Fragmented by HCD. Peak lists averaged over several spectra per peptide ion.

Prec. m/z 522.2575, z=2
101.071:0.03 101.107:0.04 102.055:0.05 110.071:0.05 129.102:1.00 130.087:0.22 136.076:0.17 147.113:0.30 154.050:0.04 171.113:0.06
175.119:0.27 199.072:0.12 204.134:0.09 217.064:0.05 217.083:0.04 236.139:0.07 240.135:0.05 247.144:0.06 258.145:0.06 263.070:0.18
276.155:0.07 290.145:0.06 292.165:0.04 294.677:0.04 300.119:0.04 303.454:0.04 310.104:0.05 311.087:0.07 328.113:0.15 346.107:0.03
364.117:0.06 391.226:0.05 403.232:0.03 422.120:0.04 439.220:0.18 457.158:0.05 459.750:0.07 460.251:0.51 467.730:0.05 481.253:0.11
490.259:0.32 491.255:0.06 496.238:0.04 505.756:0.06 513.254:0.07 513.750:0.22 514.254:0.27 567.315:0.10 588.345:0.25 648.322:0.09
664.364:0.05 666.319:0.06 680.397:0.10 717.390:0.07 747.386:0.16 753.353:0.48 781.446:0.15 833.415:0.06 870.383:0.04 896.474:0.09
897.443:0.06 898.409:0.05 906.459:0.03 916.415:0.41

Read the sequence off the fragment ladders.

The neutral mass is 1042.500 Da for the 2+ precursor at m/z 522.2575.

Starting from water plus a proton (19.018), the y series reads from the C-terminus:
y1 147.113: +128.095 = K
y2 276.155: +129.042 = E
y3 439.220: +163.065 = Y
y4 567.315: +128.095 = K
y5 680.397: +113.082 = L/I
y6 781.446: +101.049 = T
y7 896.474: +115.028 = D
Taking the last y ion from MH+ leaves 147.03 = M(+15.99)

The b series is read from the N-terminus and starts from a proton (1.007):
b2 263.070: +262.063 = a gap consistent with D + M(+15.99), or M + M
b3 364.117: +101.047 = T

We match the spectrum to M[Oxidation]DTLKYEK, calculated mass 1042.500 Da. Note that the steps do not separate L from I.

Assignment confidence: secure
Interpreted peaks: 101.11 = imm(K), 102.06 = imm(E), 129.10 = y1-H2O, 130.09 = y1-NH3, 136.08 = imm(Y), 147.11 = y1, 199.07 = b2-CH4SO, 258.15 = y2-H2O, 263.07 = b2, 276.16 = y2, 300.12 = b3-CH4SO, 346.11 = b3-H2O, 364.12 = b3, 391.23 = y6^2+, 439.22 = y3, 490.26 = prec-CH4SO^2+, 513.25 = prec-H2O^2+, 567.32 = y4, 680.40 = y5, 781.45 = y6, 833.42 = b7-CH4SO, 896.47 = y7